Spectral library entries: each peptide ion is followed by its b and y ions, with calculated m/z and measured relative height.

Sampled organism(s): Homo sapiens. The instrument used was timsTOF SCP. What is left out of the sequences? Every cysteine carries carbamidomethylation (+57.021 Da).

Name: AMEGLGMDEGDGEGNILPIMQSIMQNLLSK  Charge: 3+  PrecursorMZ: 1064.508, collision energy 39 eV
347.229 Th, 77 "y3"
460.313 Th, 67 "y4"
502.233 Th, 39 "b5"
646.839 Th, 87 "y11^2+"
690.295 Th, 50 "b7"
702.414 Th, 24 "y6"
751.907 Th, 41 "y13^2+"
833.455 Th, 44 "y7"
946.539 Th, 100 "y8"

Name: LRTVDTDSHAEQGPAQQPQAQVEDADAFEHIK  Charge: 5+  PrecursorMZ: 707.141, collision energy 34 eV
260.197 Th, 48 "y2"
470.309 Th, 6 "b4"
513.254 Th, 86 "b9^2+"
526.298 Th, 83 "y4"
548.773 Th, 70 "b10^2+"
613.294 Th, 51 "b11^2+"
637.307 Th, 40 "y11^2+"
673.367 Th, 58 "y5"
677.323 Th, 89 "b12^2+"
705.834 Th, 100 "b13^2+"
736.854 Th, 47 "y13^2+"
744.404 Th, 55 "y6"
754.360 Th, 78 "b14^2+"
789.879 Th, 86 "b15^2+"
801.410 Th, 56 "b7"
849.410 Th, 41 "y15^2+"
853.908 Th, 75 "b16^2+"
1045.495 Th, 55 "y9"
1600.760 Th, 22 "y14"

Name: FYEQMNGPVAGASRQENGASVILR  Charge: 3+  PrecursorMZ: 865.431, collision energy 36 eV
311.139 Th, 65 "b2"
568.240 Th, 50 "b4"
587.388 Th, 100 "y5"
699.281 Th, 48 "b5"
829.489 Th, 25 "y8"
891.484 Th, 57 "y18^2+"
948.506 Th, 86 "y19^2+"
1014.026 Th, 88 "y20^2+"
1086.590 Th, 34 "y10"

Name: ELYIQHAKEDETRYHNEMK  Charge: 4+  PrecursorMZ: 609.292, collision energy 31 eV
278.153 Th, 54 "y2"
521.239 Th, 24 "y4"
539.759 Th, 81 "y8^2+"
604.280 Th, 39 "y9^2+"
658.298 Th, 43 "y5"
661.793 Th, 100 "y10^2+"
726.315 Th, 77 "y11^2+"
784.399 Th, 60 "b6"
790.362 Th, 73 "y12^2+"
821.361 Th, 72 "y6"
825.881 Th, 66 "y13^2+"
855.436 Th, 42 "b7"
894.410 Th, 46 "y14^2+"
957.461 Th, 75 "b15^2+"
958.439 Th, 76 "y15^2+"
977.462 Th, 30 "y7"
1207.552 Th, 7 "y9"

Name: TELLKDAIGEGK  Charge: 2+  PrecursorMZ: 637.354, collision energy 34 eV
231.098 Th, 51 "b2"
344.182 Th, 77 "b3"
457.266 Th, 44 "b4"
574.320 Th, 61 "y6"
689.346 Th, 27 "y7"
700.388 Th, 70 "b6"
817.441 Th, 65 "y8"
930.525 Th, 100 "y9"
1043.609 Th, 34 "y10"
1127.594 Th, 36 "b11"
1172.652 Th, 12 "y11"

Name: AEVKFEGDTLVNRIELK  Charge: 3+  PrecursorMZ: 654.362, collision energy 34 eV
260.197 Th, 82 "y2"
492.814 Th, 73 "y8^2+"
543.338 Th, 75 "y9^2+"
575.319 Th, 48 "b5"
629.362 Th, 86 "y11^2+"
693.883 Th, 59 "y12^2+"
767.417 Th, 88 "y13^2+"
772.468 Th, 53 "y6"
831.465 Th, 63 "y14^2+"
851.444 Th, 15 "b15^2+"
871.536 Th, 100 "y7"
880.999 Th, 42 "y15^2+"
977.457 Th, 19 "b9"

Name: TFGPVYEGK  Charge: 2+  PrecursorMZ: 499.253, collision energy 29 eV
249.123 Th, 41 "b2"
333.177 Th, 42 "y3"
496.240 Th, 42 "y4"
595.309 Th, 37 "y5"
665.329 Th, 35 "b6"
692.361 Th, 51 "y6"
749.383 Th, 100 "y7"
896.451 Th, 35 "y8"

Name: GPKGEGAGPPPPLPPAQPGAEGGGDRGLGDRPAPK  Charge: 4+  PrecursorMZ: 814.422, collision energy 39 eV
376.190 Th, 81 "b9^2+"
424.717 Th, 94 "b10^2+"
473.243 Th, 63 "b11^2+"
521.769 Th, 62 "b12^2+"
568.357 Th, 8 "y5"
597.299 Th, 83 "b7"
626.838 Th, 65 "b14^2+"
654.321 Th, 66 "b8"
740.405 Th, 65 "y7"
751.373 Th, 73 "b9"
774.912 Th, 31 "b17^2+"
848.426 Th, 40 "b10"
853.932 Th, 79 "y18^2+"
917.961 Th, 39 "y19^2+"
945.479 Th, 83 "b11"
1002.006 Th, 71 "y21^2+"
1050.533 Th, 56 "y22^2+"
1107.075 Th, 96 "y23^2+"
1155.601 Th, 100 "y24^2+"
1155.616 Th, 62 "b13"
1204.127 Th, 32 "y25^2+"

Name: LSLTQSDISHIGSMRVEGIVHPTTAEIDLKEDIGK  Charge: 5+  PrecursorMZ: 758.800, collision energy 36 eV
317.218 Th, 100 "y3"
415.255 Th, 73 "b4"
459.251 Th, 67 "y8^2+"
515.793 Th, 49 "y9^2+"
543.314 Th, 52 "b5"
561.288 Th, 66 "y5"
670.346 Th, 10 "b13^2+"
689.383 Th, 40 "y6"
745.373 Th, 35 "b7"
765.406 Th, 53 "y14^2+"
802.467 Th, 17 "y7"
1030.578 Th, 37 "y9"
1082.578 Th, 27 "y20^2+"

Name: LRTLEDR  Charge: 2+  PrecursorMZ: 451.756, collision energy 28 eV
270.192 Th, 34 "b2"
290.146 Th, 77 "y2"
371.240 Th, 22 "b3"
419.188 Th, 28 "y3"
484.324 Th, 100 "b4"
532.273 Th, 41 "y4"
613.367 Th, 62 "b5"
633.320 Th, 68 "y5"
728.394 Th, 40 "b6"

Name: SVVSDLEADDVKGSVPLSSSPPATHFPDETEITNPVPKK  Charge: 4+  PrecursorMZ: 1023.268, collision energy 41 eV
286.176 Th, 69 "b3"
373.208 Th, 56 "b4"
601.319 Th, 60 "b6"
701.838 Th, 73 "b14^2+"
730.362 Th, 6 "b7"
801.399 Th, 34 "b8"
1059.547 Th, 100 "y19^2+"
1467.769 Th, 31 "y13"
1501.738 Th, 34 "b15"